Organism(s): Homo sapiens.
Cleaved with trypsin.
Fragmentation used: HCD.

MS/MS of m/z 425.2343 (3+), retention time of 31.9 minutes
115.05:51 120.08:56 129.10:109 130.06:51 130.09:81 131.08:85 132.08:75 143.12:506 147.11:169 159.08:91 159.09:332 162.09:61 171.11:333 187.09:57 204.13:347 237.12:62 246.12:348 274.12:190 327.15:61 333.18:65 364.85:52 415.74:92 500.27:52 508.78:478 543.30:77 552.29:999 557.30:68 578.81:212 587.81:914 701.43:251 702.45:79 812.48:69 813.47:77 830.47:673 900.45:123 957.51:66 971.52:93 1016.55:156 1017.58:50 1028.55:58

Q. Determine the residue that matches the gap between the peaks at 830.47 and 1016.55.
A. The observed gap, 186.08, agrees with the residue mass of tryptophan (W), 186.08.

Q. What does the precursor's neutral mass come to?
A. It comes to 1272.681 Da, via (m/z − 1.00728) × 3.

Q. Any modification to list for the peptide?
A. No, nothing to report.

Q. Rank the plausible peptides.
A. VASWELRVEGK
Confidence: 0.99

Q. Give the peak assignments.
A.
129.10 → y1-H2O
130.09 → y1-NH3
131.08 → int AS-CO
143.12 → a2
147.11 → y1
159.08 → int AS
159.09 → immonium W
171.11 → b2
204.13 → y2
246.12 → int SW-CO
274.12 → int SW
333.18 → y3
415.74 → y7²⁺
500.27 → y8-NH3²⁺
508.78 → y8²⁺
552.29 → y9²⁺
578.81 → y10-H2O²⁺
587.81 → y10²⁺
701.43 → y6
830.47 → y7
1016.55 → y8

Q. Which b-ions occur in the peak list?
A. b2.

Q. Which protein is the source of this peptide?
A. SWI/SNF-related matrix-associated actin-dependent regulator of chromatin subfamily D member 2 (SMARCD2, Q92925), residues 227 to 237.

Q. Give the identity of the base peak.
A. m/z: 552.29 | Ion: y9²⁺ | Description: the last 9 residues (SWELRVEGK), charge 2+

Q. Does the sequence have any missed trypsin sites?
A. Yes, 1: after R7.